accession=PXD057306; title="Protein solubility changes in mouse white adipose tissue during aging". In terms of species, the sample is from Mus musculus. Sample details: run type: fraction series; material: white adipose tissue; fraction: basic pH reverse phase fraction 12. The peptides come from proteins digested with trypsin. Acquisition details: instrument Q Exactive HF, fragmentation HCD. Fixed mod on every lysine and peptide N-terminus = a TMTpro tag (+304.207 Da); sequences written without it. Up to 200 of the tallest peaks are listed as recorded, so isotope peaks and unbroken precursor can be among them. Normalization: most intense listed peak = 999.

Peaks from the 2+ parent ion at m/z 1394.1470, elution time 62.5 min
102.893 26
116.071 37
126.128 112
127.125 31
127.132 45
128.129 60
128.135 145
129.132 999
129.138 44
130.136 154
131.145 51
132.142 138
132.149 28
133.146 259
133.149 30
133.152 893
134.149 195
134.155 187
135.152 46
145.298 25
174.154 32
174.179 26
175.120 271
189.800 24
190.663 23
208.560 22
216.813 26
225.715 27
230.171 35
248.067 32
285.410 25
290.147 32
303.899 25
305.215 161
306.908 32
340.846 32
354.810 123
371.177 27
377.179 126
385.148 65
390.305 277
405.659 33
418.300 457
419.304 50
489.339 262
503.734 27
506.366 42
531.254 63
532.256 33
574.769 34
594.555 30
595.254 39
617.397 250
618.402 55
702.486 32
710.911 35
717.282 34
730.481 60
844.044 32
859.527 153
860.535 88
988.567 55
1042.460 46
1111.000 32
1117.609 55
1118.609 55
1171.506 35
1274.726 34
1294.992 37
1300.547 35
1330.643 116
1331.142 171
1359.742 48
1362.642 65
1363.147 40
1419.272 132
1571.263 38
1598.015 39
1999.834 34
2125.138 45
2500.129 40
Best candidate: IAQLEEELEEEQGNM(+15.99)EAM(+15.99)SDR
Reliability: 99%
Competing matches: none found
PTMs: oxidation on M15 and oxidation on M18
Chemical formula: C106[13C]7H184N28[15N]2O47S2
Explained intensity: 76%
Bonds covered: 12 of 20
Observed mass: 2786.279 Da
Order not fixed by the main ion series: L8-E9, E10-E16, A17-M18
Identified fragments: y1 = 175.120; y2 = 290.147; y3 = 377.179; y5 = 595.254; b1 = 418.300; b2 = 489.339; b3 = 617.397; b4 = 730.481; b5 = 859.527; b6 = 988.567; b7 = 1117.609; b9 = 1359.742; y5-CH4SO = 531.254; a1 = 390.305; a4 = 702.486; whole tag = 305.215; reporter ion = 126.128; reporter ion = 127.125; reporter ion = 127.132; reporter ion = 128.129; reporter ion = 128.135; reporter ion = 129.132; reporter ion = 129.138; reporter ion = 130.136; reporter ion = 131.145; reporter ion = 132.142; reporter ion = 132.149; reporter ion = 133.146; reporter ion = 133.149; reporter ion = 133.152; reporter ion = 134.149; reporter ion = 134.155; reporter ion = 135.152; b1 iso1 = 419.304; y5-CH4SO iso1 = 532.256; b3 iso1 = 618.402; b5 iso1 = 860.535; b7 iso1 = 1118.609